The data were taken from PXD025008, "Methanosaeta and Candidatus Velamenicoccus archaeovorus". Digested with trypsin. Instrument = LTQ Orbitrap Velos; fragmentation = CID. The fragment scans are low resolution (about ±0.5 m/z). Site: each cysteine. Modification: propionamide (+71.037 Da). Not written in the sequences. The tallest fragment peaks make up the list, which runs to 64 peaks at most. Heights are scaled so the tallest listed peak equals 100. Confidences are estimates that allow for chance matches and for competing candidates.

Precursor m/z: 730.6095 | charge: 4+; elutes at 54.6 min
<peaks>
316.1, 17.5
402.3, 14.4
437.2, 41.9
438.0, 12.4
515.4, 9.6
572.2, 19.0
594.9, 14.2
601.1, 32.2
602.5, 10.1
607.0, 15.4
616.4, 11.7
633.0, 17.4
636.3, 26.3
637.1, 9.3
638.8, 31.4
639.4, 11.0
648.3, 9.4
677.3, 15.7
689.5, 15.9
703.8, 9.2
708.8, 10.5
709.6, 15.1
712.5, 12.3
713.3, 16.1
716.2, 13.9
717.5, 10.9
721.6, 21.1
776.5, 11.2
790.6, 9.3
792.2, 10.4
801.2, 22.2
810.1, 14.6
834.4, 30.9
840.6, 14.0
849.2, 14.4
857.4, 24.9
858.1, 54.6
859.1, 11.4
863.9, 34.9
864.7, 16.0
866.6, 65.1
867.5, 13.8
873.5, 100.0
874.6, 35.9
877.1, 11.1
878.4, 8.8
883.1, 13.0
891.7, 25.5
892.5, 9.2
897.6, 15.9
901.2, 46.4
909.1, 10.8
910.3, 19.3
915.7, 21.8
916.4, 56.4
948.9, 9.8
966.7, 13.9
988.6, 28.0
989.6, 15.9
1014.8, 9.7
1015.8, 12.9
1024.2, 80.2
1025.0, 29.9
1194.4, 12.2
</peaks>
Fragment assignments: {"y4+": 402.3, "y9++": 437.2, "y5+": 515.4, "b11++ or y12++": 594.9, "y6+": 602.5, "y7+": 689.5, "b13++": 708.8, "y8+": 776.5, "y17++ or b16++": 866.6, "y9+": 873.5, "y9+ iso1": 874.6, "b17-H2O++": 901.2, "b17++": 910.3, "b18++": 966.7, "y10+": 988.6, "y10+ iso1": 989.6, "b19++": 1024.2}
Top hit: TETPAAVSYHMNNTTISLDPSSSIAGVR
Assignment confidence: 99%
Modifications: none | Theoretical neutral mass: 2918.4080 Da | Intensity explained: 39% | Backbone bonds with an ion: 9 of 27 | Measured neutral mass: 2918.409 Da | Residues whose order the peaks leave open: T1-N13, T14-S17, A25-R28